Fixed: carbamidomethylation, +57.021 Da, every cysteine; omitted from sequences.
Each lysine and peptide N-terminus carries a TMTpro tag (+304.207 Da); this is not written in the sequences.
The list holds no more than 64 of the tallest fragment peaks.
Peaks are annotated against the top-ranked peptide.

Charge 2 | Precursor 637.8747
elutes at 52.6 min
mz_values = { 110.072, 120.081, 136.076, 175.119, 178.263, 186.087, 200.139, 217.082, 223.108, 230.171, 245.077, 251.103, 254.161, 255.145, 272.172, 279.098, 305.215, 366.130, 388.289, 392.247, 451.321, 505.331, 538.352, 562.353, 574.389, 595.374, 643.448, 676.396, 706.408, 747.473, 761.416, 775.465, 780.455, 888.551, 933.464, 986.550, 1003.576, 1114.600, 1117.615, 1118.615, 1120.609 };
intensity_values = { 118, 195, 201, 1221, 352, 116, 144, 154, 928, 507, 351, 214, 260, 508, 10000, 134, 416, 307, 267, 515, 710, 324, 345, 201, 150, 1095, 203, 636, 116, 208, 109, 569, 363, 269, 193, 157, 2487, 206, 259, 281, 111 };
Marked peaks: 175.12 y1 | 254.16 y2-H2O | 255.15 y2-NH3 | 272.17 y2 | 305.22 intact tag | 392.25 b1 | 505.33 b2 | 562.35 b3 | 676.40 b4 | 747.47 a5 | 775.47 b5 | 888.55 b6 | 986.55 b7-NH3 | 1003.58 b7
Peptide call: SLGNVLDPR (firm, 99%)
Modifications: only the fixed ones | Molecular formula: C49[13C]7H96N14[15N]2O17 | Precursor mass error: +2.6 ppm | Backbone bonds with an ion: 8 of 8 | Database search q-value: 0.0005 | Source protein: Valine--tRNA ligase, mitochondrial (Vars2, Q3U2A8) | Residues: 663-671 | Organism: Mus musculus | Observed mass: 1273.735 Da

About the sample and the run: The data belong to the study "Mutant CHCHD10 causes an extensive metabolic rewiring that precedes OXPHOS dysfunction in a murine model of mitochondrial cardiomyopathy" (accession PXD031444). Sample source (organism): Mus musculus. The sample: material: heart. The peptides result from digestion with trypsin. Spectra were acquired by HCD fragmentation; the instrument was Orbitrap Fusion Lumos.